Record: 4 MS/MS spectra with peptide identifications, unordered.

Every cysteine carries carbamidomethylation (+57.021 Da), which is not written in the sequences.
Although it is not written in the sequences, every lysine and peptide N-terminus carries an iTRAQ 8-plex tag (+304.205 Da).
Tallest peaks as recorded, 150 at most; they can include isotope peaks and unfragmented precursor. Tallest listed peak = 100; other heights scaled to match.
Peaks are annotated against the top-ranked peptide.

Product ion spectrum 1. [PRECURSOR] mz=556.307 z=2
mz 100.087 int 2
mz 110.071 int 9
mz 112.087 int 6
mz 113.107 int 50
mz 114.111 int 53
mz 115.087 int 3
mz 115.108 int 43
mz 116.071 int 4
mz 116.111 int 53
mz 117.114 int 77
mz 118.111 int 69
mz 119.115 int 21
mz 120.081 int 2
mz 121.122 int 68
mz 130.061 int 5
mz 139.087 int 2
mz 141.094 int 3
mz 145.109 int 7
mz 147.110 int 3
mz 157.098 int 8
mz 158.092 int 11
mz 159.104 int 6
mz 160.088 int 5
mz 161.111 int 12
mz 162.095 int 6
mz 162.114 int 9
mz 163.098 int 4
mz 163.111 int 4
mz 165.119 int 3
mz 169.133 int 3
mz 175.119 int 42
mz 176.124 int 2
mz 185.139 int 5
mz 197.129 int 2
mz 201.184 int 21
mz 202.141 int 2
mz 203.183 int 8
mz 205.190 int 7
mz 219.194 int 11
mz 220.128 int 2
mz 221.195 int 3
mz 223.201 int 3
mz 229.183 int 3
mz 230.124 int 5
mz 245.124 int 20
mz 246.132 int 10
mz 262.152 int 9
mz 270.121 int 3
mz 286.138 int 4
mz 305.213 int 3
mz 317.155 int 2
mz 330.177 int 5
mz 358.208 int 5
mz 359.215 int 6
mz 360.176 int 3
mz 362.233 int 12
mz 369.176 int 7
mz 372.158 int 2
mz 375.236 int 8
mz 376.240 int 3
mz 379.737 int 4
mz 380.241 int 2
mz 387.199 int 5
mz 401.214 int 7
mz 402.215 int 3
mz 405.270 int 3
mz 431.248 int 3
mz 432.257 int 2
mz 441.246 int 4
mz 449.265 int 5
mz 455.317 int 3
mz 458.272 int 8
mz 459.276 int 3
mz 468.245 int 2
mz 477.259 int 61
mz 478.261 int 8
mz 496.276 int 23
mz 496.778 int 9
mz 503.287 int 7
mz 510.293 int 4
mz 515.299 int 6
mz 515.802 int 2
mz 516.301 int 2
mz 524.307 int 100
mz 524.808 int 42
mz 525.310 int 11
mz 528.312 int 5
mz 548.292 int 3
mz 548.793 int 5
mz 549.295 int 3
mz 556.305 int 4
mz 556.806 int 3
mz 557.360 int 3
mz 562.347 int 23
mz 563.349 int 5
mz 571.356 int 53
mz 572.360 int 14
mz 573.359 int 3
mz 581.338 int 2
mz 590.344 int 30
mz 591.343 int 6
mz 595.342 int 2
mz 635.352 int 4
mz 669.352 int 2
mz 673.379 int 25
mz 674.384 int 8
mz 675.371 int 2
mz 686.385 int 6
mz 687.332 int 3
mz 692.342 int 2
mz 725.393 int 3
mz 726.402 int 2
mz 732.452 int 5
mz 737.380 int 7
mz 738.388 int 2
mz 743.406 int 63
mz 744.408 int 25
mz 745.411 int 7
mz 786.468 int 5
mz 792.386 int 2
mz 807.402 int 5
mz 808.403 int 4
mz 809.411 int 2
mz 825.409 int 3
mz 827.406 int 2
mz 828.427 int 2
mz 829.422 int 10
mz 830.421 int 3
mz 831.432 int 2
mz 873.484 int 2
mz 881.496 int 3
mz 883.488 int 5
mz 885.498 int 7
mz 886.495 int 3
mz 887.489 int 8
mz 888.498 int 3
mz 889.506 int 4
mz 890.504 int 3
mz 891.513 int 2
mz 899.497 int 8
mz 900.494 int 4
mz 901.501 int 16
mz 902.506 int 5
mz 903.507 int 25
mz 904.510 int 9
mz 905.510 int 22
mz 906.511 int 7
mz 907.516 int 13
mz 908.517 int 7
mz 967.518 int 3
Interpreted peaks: 175.119 -> y(1), 262.152 -> y(2), 375.236 -> y(3), 635.352 -> y(5), 362.233 -> b(1), 477.259 -> b(2), 590.344 -> b(3), 737.380 -> b(4), 158.092 -> y(1)-NH3, 245.124 -> y(2)-NH3, 358.208 -> y(3)-NH3, 458.272 -> y(4)-CH4SO, 571.356 -> y(5)-CH4SO, 686.385 -> y(6)-CH4SO, 673.379 -> b(4)-CH4SO, 786.468 -> b(5)-CH4SO, 449.265 -> a(2), 562.347 -> a(3), 524.307 -> parent-CH4SO++, 556.305 -> parent++, 112.087 -> imm R-NH3, 305.213 -> whole tag, 113.107 -> reporter, 114.111 -> reporter, 115.108 -> reporter, 116.111 -> reporter, 117.114 -> reporter, 118.111 -> reporter, 119.115 -> reporter, 121.122 -> reporter, 176.124 -> y(1) 13C, 376.240 -> y(3) 13C, 459.276 -> y(4)-CH4SO 13C, 478.261 -> b(2) 13C, 524.808 -> parent-CH4SO++ 13C, 525.310 -> parent-CH4SO++ 13C2, 556.806 -> parent++ 13C, 563.349 -> a(3) 13C, 572.360 -> y(5)-CH4SO 13C, 573.359 -> y(5)-CH4SO 13C2, 591.343 -> b(3) 13C, 674.384 -> b(4)-CH4SO 13C, 738.388 -> b(4) 13C
Ranking:
#1 GDIM(+15.99)ISR 99%
Calculated monoisotopic mass: 1110.6010 Da

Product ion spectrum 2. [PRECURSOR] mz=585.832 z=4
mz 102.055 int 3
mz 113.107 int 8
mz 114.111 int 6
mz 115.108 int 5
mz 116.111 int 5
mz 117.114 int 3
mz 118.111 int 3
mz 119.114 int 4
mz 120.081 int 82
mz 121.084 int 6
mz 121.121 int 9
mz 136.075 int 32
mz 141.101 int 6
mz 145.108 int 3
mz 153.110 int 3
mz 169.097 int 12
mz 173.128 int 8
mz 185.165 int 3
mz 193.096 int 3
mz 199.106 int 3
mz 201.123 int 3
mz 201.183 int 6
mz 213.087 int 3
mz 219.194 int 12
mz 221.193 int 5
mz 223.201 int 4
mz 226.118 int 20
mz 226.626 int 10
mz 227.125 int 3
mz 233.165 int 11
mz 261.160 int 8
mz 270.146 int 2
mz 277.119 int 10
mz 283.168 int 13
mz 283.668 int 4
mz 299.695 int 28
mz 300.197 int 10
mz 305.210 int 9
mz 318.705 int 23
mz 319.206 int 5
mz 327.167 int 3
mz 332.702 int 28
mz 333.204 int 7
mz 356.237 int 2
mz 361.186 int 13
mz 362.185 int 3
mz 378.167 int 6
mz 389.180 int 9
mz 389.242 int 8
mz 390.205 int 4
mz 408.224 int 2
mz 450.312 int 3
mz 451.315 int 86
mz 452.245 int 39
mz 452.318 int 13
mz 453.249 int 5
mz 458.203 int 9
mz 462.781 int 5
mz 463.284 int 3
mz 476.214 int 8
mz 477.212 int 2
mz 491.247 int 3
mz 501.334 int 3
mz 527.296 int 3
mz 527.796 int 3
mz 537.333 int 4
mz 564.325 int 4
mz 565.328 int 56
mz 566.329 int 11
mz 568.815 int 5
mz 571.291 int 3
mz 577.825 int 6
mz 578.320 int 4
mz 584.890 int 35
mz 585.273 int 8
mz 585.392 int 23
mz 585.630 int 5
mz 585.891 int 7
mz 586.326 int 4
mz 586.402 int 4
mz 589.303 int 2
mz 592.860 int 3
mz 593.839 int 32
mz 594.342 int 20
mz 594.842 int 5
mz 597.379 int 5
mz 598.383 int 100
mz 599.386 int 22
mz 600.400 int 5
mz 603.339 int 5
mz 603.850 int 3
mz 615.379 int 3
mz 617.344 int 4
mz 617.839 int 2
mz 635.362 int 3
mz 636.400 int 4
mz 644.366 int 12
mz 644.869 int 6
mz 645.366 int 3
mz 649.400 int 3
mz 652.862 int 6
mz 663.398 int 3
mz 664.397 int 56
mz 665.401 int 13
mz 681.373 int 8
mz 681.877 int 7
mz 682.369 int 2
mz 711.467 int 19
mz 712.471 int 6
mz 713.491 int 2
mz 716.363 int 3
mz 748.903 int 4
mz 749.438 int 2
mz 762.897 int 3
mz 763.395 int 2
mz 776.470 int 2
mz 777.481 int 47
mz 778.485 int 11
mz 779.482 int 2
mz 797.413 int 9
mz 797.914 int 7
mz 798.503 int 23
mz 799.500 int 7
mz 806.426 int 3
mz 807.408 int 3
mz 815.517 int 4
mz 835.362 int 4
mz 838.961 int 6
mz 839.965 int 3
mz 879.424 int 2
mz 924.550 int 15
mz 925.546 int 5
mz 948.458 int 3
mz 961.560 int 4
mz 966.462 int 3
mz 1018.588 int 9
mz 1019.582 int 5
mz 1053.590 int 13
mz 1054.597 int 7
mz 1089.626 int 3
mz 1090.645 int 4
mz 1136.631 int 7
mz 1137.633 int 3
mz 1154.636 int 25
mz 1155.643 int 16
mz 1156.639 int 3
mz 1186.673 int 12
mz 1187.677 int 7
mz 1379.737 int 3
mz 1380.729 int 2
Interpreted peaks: 451.315 -> y(1), 598.383 -> y(2), 299.695 -> y(2)++, 711.467 -> y(3), 356.237 -> y(3)++, 798.503 -> y(4), 961.560 -> y(5), 1018.588 -> y(6), 1089.626 -> y(7), 1186.673 -> y(8), 593.839 -> y(8)++, 644.366 -> y(9)++, 838.961 -> y(12)++, 452.245 -> b(1), 565.328 -> b(2), 664.397 -> b(3), 777.481 -> b(4), 924.550 -> b(5), 1053.590 -> b(6), 1154.636 -> b(7), 1379.737 -> b(10), 635.362 -> y(9)-H2O++, 501.334 -> b(2)-CH4SO, 600.400 -> b(3)-CH4SO, 1090.645 -> b(7)-CH4SO, 1136.631 -> b(7)-H2O, 537.333 -> a(2), 636.400 -> a(3), 141.101 -> int(PA-CO), 169.097 -> int(PA), 173.128 -> int(SL-CO), 199.106 -> int(TP), 201.123 -> int(SL), 226.118 -> int(PAG), 233.165 -> int(LF-CO), 261.160 -> int(LF), 270.146 -> int(TPA), 277.119 -> int(FE), 327.167 -> int(TPAG), 378.167 -> int(FET), 389.180 -> int(PAGY), 476.214 -> int(PAGYS), 491.247 -> int(LFET), 102.055 -> imm E, 136.075 -> imm Y, 305.210 -> whole tag, 113.107 -> reporter, 114.111 -> reporter, 115.108 -> reporter, 116.111 -> reporter, 117.114 -> reporter, 118.111 -> reporter, 119.114 -> reporter, 121.121 -> reporter, 300.197 -> y(2)++ 13C, 452.318 -> y(1) 13C, 453.249 -> b(1) 13C, 566.329 -> b(2) 13C, 594.342 -> y(8)++ 13C, 594.842 -> y(8)++ 13C2, 599.386 -> y(2) 13C, 644.869 -> y(9)++ 13C, 645.366 -> y(9)++ 13C2, 665.401 -> b(3) 13C, 712.471 -> y(3) 13C, 778.485 -> b(4) 13C, 779.482 -> b(4) 13C2, 799.500 -> y(4) 13C, 925.546 -> b(5) 13C, 1054.597 -> b(6) 13C, 1137.633 -> b(7)-H2O 13C, 1155.643 -> b(7) 13C, 1156.639 -> b(7) 13C2, 1187.677 -> y(8) 13C, 1380.729 -> b(10) 13C
Ranking:
#1 M(+15.99)LVLFETPAGYSLFK 99%
Calculated monoisotopic mass: 2339.3061 Da

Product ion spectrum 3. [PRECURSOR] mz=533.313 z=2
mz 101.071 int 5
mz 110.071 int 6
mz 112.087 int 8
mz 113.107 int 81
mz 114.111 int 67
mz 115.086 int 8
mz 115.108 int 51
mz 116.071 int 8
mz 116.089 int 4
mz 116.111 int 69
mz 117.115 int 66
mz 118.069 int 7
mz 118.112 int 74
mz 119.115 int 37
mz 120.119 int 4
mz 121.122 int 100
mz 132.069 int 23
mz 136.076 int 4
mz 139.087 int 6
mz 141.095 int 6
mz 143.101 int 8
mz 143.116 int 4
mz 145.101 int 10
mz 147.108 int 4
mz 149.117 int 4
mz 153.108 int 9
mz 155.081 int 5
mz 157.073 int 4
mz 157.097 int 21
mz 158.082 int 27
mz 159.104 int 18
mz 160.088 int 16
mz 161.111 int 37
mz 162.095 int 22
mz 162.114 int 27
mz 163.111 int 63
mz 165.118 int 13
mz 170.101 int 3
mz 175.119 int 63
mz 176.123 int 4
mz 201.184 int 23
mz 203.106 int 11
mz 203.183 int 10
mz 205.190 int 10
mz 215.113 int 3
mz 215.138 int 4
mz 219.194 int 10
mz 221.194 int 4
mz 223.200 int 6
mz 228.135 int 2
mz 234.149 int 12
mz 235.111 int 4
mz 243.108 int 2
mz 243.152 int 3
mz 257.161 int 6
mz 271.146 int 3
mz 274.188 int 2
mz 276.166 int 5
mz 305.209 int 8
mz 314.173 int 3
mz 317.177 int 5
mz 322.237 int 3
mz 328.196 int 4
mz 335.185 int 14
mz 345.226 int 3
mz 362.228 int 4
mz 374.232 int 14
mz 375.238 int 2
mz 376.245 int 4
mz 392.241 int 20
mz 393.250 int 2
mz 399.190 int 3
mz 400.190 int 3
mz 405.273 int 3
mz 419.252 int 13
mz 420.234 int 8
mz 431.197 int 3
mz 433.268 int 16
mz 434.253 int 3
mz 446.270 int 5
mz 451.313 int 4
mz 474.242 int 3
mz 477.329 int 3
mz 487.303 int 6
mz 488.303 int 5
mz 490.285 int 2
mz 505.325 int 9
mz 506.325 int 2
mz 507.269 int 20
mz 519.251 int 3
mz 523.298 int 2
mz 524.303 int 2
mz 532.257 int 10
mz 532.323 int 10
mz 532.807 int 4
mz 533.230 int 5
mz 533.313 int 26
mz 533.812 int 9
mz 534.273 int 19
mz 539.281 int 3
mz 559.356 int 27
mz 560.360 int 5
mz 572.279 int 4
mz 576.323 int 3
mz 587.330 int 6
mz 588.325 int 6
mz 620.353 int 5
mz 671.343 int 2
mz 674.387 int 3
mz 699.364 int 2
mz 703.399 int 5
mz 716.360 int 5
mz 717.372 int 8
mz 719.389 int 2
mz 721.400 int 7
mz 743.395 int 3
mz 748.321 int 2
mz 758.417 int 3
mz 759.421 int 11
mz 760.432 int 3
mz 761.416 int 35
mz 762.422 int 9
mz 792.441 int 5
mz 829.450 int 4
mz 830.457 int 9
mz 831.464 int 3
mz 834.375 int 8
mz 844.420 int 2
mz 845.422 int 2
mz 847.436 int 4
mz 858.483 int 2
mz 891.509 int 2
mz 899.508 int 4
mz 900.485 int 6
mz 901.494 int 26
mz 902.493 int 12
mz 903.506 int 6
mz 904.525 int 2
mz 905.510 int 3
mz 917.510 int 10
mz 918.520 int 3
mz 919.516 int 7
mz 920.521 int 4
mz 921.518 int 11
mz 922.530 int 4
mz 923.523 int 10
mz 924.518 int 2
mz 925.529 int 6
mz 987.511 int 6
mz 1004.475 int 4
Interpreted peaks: 175.119 -> y(1), 274.188 -> y(2), 345.226 -> y(3), 446.270 -> y(4), 559.356 -> y(5), 674.387 -> y(6), 392.241 -> b(1), 507.269 -> b(2), 620.353 -> b(3), 721.400 -> b(4), 792.441 -> b(5), 891.509 -> b(6), 257.161 -> y(2)-NH3, 328.196 -> y(3)-NH3, 703.399 -> b(4)-H2O, 533.313 -> parent++, 112.087 -> imm R-NH3, 113.107 -> reporter, 114.111 -> reporter, 115.108 -> reporter, 116.111 -> reporter, 117.115 -> reporter, 118.112 -> reporter, 119.115 -> reporter, 120.119 -> reporter, 121.122 -> reporter, 176.123 -> y(1) 13C, 533.812 -> parent++ 13C, 560.360 -> y(5) 13C
Ranking:
#1 SDLTAVR 99%
Calculated monoisotopic mass: 1064.6133 Da

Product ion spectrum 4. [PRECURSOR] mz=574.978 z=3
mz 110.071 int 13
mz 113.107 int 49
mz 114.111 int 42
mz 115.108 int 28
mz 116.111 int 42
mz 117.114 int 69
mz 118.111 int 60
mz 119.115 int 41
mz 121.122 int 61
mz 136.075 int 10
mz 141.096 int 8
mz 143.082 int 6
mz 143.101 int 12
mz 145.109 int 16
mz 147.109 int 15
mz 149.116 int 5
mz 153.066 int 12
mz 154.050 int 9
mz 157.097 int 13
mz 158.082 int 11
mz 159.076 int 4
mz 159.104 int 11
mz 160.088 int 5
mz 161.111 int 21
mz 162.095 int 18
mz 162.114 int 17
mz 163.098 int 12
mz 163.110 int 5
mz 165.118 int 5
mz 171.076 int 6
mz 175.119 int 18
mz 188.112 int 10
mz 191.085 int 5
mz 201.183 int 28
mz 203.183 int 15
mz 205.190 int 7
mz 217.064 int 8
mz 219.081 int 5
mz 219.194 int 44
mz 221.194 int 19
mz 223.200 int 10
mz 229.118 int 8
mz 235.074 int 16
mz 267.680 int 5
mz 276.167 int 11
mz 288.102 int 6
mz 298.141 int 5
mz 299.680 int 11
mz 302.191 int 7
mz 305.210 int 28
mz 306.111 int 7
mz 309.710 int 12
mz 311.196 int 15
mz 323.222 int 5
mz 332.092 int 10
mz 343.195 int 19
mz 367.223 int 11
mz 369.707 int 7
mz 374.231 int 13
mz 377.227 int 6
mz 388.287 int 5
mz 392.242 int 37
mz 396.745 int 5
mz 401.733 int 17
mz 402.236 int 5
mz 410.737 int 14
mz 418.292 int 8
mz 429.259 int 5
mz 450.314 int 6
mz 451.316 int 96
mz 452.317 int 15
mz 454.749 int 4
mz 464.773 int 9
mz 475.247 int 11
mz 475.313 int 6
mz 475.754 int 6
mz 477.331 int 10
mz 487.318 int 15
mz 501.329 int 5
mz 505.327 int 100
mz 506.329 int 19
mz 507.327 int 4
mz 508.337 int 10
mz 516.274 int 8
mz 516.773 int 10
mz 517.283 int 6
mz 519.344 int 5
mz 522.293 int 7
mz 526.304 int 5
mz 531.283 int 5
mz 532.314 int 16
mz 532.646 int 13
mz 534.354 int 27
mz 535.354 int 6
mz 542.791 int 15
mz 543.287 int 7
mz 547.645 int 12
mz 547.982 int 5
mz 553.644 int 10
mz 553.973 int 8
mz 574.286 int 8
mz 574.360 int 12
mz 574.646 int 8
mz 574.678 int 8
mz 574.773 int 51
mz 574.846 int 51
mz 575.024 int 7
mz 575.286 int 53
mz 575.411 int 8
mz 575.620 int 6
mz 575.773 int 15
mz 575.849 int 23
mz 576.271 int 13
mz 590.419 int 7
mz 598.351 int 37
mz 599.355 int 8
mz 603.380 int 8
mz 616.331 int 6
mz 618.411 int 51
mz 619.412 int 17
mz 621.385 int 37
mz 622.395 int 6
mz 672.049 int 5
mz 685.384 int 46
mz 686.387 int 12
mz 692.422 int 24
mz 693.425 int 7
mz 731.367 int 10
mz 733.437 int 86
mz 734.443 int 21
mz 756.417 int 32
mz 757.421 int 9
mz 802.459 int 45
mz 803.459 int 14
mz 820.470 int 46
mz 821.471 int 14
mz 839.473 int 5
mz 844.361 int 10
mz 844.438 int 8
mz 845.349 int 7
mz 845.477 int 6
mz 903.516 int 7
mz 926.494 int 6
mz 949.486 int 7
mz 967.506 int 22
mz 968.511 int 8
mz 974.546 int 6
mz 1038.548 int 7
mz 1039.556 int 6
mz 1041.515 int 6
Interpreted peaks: 451.316 -> y(1), 598.351 -> y(2), 299.680 -> y(2)++, 685.384 -> y(3), 343.195 -> y(3)++, 756.417 -> y(4), 392.242 -> b(1), 505.327 -> b(2), 618.411 -> b(3), 733.437 -> b(4), 820.470 -> b(5), 967.506 -> b(6), 1038.548 -> b(7), 534.354 -> y(2)-CH4SO, 267.680 -> y(2)-CH4SO++, 621.385 -> y(3)-CH4SO, 311.196 -> y(3)-CH4SO++, 692.422 -> y(4)-CH4SO, 369.707 -> y(4)-H2O++, 926.494 -> y(6)-CH4SO, 1041.515 -> y(7)-CH4SO, 487.318 -> b(2)-H2O, 802.459 -> b(5)-H2O, 949.486 -> b(6)-H2O, 974.546 -> b(7)-CH4SO, 477.331 -> a(2), 590.419 -> a(3), 553.644 -> parent-CH4SO+++, 159.076 -> int(AS), 191.085 -> int(M(+15.99)A-CO), 217.064 -> int(SM(+15.99)-H2O), 219.081 -> int(M(+15.99)A), 229.118 -> int(ID), 235.074 -> int(SM(+15.99)), 288.102 -> int(SM(+15.99)A-H2O), 306.111 -> int(SM(+15.99)A), 305.210 -> whole tag, 113.107 -> reporter, 114.111 -> reporter, 115.108 -> reporter, 116.111 -> reporter, 117.114 -> reporter, 118.111 -> reporter, 119.115 -> reporter, 121.122 -> reporter, 452.317 -> y(1) 13C, 506.329 -> b(2) 13C, 535.354 -> y(2)-CH4SO 13C, 553.973 -> parent-CH4SO+++ 13C, 599.355 -> y(2) 13C, 619.412 -> b(3) 13C, 686.387 -> y(3) 13C, 693.425 -> y(4)-CH4SO 13C, 734.443 -> b(4) 13C, 757.421 -> y(4) 13C, 803.459 -> b(5)-H2O 13C, 821.471 -> b(5) 13C, 968.511 -> b(6) 13C, 1039.556 -> b(7) 13C
Ranking:
#1 SLIDSM(+15.99)ASM(+15.99)K 99%
Calculated monoisotopic mass: 1721.9153 Da

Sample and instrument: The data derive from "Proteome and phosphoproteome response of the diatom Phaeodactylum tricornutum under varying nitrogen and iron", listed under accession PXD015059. The analysed material came from Phaeodactylum tricornutum. Trypsin digestion, iTRAQ 8-plex labelling, fractionation, IMAC phosphopeptide enrichment for phospho runs, LC-MS/MS on LTQ Orbitrap Velos or Velos Pro. Proteins were digested with trypsin. Acquired on LTQ Orbitrap Velos.